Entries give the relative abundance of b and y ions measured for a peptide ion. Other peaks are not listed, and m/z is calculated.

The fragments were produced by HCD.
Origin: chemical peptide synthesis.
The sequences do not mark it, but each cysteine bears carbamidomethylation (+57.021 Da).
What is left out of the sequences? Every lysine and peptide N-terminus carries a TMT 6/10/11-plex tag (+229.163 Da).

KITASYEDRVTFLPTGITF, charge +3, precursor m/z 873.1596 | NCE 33
#1 peak(166.086, 38.0) "y1"
#2 peak(267.134, 100.0) "y2"
#3 peak(294.218, 5.0) "b1^2+"
#4 peak(350.760, 6.0) "b2^2+"
#5 peak(401.284, 9.0) "b3^2+"
#6 peak(436.802, 8.0) "b4^2+"
#7 peak(437.239, 1.0) "y4"
#8 peak(480.318, 6.0) "b5^2+"
#9 peak(561.850, 3.0) "b6^2+"
#10 peak(587.428, 11.0) "b1"
#11 peak(626.358, 6.0) "y11^2+"
#12 peak(635.340, 19.0) "y6"
#13 peak(683.885, 11.0) "b8^2+"
#14 peak(700.512, 4.0) "b2"
#15 peak(748.424, 3.0) "y7"
#16 peak(761.935, 9.0) "b9^2+"
#17 peak(801.560, 2.0) "b3"
#18 peak(811.469, 3.0) "b10^2+"
#19 peak(861.993, 11.0) "b11^2+"
#20 peak(935.527, 38.0) "b12^2+"
#21 peak(959.629, 1.0) "b5"
#22 peak(992.069, 84.0) "b13^2+"
#23 peak(1040.596, 3.0) "b14^2+"
#24 peak(1091.120, 16.0) "b15^2+"
#25 peak(1119.630, 98.0) "b16^2+"
#26 peak(1122.692, 1.0) "b6"
#27 peak(1176.172, 24.0) "b17^2+"
#28 peak(1226.696, 2.0) "b18^2+"
#29 peak(1251.710, 4.0) "y11"
#30 peak(1366.737, 6.0) "y12"

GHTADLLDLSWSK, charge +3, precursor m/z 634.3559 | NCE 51
#1 peak(212.629, 25.0) "b2^2+"
#2 peak(263.153, 36.0) "b3^2+"
#3 peak(287.192, 19.0) "b1"
#4 peak(298.671, 11.0) "b4^2+"
#5 peak(356.185, 100.0) "b5^2+"
#6 peak(376.276, 27.0) "y1"
#7 peak(412.727, 3.0) "b6^2+"
#8 peak(424.251, 56.0) "b2"
#9 peak(425.255, 8.0) "y5^2+"
#10 peak(463.308, 45.0) "y2"
#11 peak(525.298, 12.0) "b3"
#12 peak(596.335, 10.0) "b4"
#13 peak(649.387, 9.0) "y3"
#14 peak(711.362, 69.0) "b5"
#15 peak(736.419, 8.0) "y4"
#16 peak(824.446, 4.0) "b6"
#17 peak(849.503, 1.0) "y5"
#18 peak(937.530, 1.0) "b7"
#19 peak(1052.557, 2.0) "b8"

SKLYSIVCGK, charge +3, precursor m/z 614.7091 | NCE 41
#1 peak(297.168, 5.0) "y3^2+"
#2 peak(317.202, 12.0) "b1"
#3 peak(337.734, 20.0) "b2^2+"
#4 peak(376.276, 41.0) "y1"
#5 peak(394.276, 34.0) "b3^2+"
#6 peak(433.297, 48.0) "y2"
#7 peak(475.807, 56.0) "b4^2+"
#8 peak(519.323, 100.0) "b5^2+"
#9 peak(575.865, 28.0) "b6^2+"
#10 peak(593.328, 79.0) "y3"
#11 peak(625.400, 10.0) "b7^2+"
#12 peak(674.460, 12.0) "b2"
#13 peak(692.396, 47.0) "y4"
#14 peak(787.544, 10.0) "b3"
#15 peak(805.480, 13.0) "y5"
#16 peak(892.512, 21.0) "y6"
#17 peak(950.608, 11.0) "b4"
#18 peak(1037.640, 25.0) "b5"
#19 peak(1055.576, 11.0) "y7"
#20 peak(1150.724, 5.0) "b6"
#21 peak(1168.660, 5.0) "y8"
#22 peak(1249.792, 5.0) "b7"

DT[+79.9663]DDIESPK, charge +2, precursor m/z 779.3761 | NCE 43
#1 peak(345.197, 53.0) "b1"
#2 peak(376.276, 37.0) "y1"
#3 peak(473.328, 100.0) "y2"
#4 peak(526.211, 2.0) "b2"
#5 peak(560.361, 32.0) "y3"
#6 peak(641.238, 5.0) "b3"
#7 peak(689.403, 13.0) "y4"
#8 peak(756.265, 8.0) "b4"
#9 peak(802.487, 11.0) "y5"
#10 peak(917.514, 6.0) "y6"
#11 peak(1032.541, 2.0) "y7"

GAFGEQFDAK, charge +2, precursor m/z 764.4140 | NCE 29
#1 peak(287.192, 7.0) "b1"
#2 peak(358.229, 16.0) "b2"
#3 peak(376.276, 14.0) "y1"
#4 peak(447.313, 100.0) "y2"
#5 peak(505.297, 13.0) "b3"
#6 peak(562.340, 12.0) "y3"
#7 peak(691.361, 17.0) "b5"
#8 peak(709.408, 10.0) "y4"
#9 peak(819.420, 11.0) "b6"
#10 peak(837.467, 14.0) "y5"
#11 peak(966.488, 9.0) "b7"
#12 peak(1023.531, 12.0) "y7"
#13 peak(1081.515, 78.0) "b8"
#14 peak(1152.552, 7.0) "b9"
#15 peak(1170.599, 14.0) "y8"
#16 peak(1241.636, 5.0) "y9"

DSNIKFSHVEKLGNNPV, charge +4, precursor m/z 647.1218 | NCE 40
#1 peak(215.139, 99.0) "y2"
#2 peak(329.182, 2.0) "y3"
#3 peak(345.197, 15.0) "b1"
#4 peak(432.229, 6.0) "b2"
#5 peak(463.263, 17.0) "b8^3+"
#6 peak(496.285, 7.0) "b9^3+"
#7 peak(508.811, 68.0) "b5^2+"
#8 peak(539.300, 16.0) "b10^3+"
#9 peak(546.272, 30.0) "b3"
#10 peak(582.345, 58.0) "b6^2+"
#11 peak(625.861, 100.0) "b7^2+"
#12 peak(658.386, 19.0) "b11^3+"
#13 peak(659.356, 8.0) "b4"
#14 peak(694.390, 39.0) "b8^2+"
#15 peak(696.080, 7.0) "b12^3+"
#16 peak(715.087, 7.0) "b13^3+"
#17 peak(743.925, 7.0) "b9^2+"
#18 peak(747.763, 2.0) "y16^3+"
#19 peak(753.102, 25.0) "b14^3+"
#20 peak(785.433, 10.0) "y12^2+"
#21 peak(791.116, 19.0) "b15^3+"
#22 peak(808.446, 14.0) "b10^2+"
#23 peak(970.588, 2.0) "y7"
#24 peak(1099.631, 4.0) "y8"
#25 peak(1163.682, 2.0) "b6"
#26 peak(1250.714, 2.0) "b7"